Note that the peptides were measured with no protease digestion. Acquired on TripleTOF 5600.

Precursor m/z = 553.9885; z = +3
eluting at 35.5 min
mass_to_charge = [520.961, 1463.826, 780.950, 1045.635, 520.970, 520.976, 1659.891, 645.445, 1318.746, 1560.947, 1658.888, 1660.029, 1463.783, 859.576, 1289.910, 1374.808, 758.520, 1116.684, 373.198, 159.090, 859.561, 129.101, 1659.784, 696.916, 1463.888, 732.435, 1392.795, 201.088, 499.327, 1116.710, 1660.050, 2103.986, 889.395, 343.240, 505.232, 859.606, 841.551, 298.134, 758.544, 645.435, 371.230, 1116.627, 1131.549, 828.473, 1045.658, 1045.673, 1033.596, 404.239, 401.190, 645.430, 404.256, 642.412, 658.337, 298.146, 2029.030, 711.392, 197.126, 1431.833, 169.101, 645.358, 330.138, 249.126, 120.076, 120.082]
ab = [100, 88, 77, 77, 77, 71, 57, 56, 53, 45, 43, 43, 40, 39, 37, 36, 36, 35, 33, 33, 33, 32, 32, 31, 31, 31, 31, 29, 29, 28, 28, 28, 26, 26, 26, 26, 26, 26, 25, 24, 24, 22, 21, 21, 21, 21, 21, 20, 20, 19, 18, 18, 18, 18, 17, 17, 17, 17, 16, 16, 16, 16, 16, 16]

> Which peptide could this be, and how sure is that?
{"VPAEFAWTIKLTGVK": 0.99}

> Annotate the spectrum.
1463.826 = y13, 780.950 = y14^2, 1045.635 = y9, 520.970 = y14^3, 1374.808 = y12-H2O, 758.520 = y7, 1116.684 = y10, 159.090 = W immonium, 859.561 = y8, 129.101 = y1-H2O, 696.916 = y12^2, 732.435 = y13^2, 1392.795 = y12, 499.327 = y5-H2O, 343.240 = int(TIK), 841.551 = y8-H2O, 371.230 = int(LTGV), 645.430 = y6, 404.256 = y4, 298.146 = int(PAE), 197.126 = b2, 120.082 = F immonium